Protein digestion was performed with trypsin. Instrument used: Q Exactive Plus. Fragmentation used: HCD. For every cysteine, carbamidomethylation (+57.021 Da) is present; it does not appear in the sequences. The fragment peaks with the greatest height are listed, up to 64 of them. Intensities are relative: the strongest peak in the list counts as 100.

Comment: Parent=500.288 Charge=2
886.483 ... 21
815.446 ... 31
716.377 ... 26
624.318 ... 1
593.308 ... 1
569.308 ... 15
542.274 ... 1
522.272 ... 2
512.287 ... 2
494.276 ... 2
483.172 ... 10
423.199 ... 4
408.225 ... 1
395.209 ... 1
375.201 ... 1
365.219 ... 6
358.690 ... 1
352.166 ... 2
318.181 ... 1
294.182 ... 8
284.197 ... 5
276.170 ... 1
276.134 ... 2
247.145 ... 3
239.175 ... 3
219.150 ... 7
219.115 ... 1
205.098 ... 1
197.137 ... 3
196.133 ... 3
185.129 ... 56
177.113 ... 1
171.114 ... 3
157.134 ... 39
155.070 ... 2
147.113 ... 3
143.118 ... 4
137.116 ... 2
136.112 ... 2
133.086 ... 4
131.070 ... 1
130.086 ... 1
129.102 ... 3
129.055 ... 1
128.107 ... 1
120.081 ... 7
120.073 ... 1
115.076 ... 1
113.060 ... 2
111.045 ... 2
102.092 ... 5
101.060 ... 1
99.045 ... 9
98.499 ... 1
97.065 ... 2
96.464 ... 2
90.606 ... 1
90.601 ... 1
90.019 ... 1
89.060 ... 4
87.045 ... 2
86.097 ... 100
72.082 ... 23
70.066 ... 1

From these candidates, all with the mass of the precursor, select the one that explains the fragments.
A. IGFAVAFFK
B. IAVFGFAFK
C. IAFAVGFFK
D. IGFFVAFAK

Selected: B, IAVFGFAFK.

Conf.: 99%
Peak assignments:
ion	m/z
imm. V	72.082
imm. L/I	86.097
imm. F	120.081
y(1)-H2O	129.102
y(1)-NH3	130.086
internal AV-CO	143.118
y(1)	147.113
a(2)	157.134
internal AV	171.114
b(2)	185.129
internal FG	205.098
internal FA	219.115
internal VF-CO	219.150
internal VF	247.145
internal GFA	276.134
y(2)-H2O	276.170
b(3)	284.197
y(2)	294.182
internal AVF	318.181
internal FGF	352.166
y(6)(2+)	358.690
y(3)	365.219
internal AVFG	375.201
y(7)(2+)	408.225
y(4)-H2O	494.276
y(4)	512.287
y(5)	569.308
y(6)	716.377
y(7)	815.446
y(8)	886.483